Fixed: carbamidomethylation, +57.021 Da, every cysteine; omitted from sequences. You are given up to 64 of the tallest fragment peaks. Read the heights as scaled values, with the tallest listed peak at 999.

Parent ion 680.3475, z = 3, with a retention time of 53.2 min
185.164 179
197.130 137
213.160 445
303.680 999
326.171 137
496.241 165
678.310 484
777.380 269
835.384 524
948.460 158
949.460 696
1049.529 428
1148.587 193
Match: HHFAGQVITVPEVQYEGK [weak]
Precursor neutral mass: 2038.021 Da
Marked peaks: {"496.241": "y4", "949.460": "y8", "678.310": "b6", "777.380": "b7", "835.384": "y7-NH3", "185.164": "internal VI-CO", "197.130": "internal VP", "213.160": "internal VI", "326.171": "internal VPE"}

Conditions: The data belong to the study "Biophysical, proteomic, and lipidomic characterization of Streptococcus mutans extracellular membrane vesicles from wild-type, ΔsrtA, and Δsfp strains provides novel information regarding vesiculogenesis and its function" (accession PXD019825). Biological source: Streptococcus mutans serotype C. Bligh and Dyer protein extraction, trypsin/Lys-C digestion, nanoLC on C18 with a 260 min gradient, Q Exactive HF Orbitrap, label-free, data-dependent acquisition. Experimental condition: material: cytoplasmic membrane; medium: Terleckyj defined medium; genotype: wild type. Digested with trypsin. Tandem mass spectra were obtained on Q Exactive HF.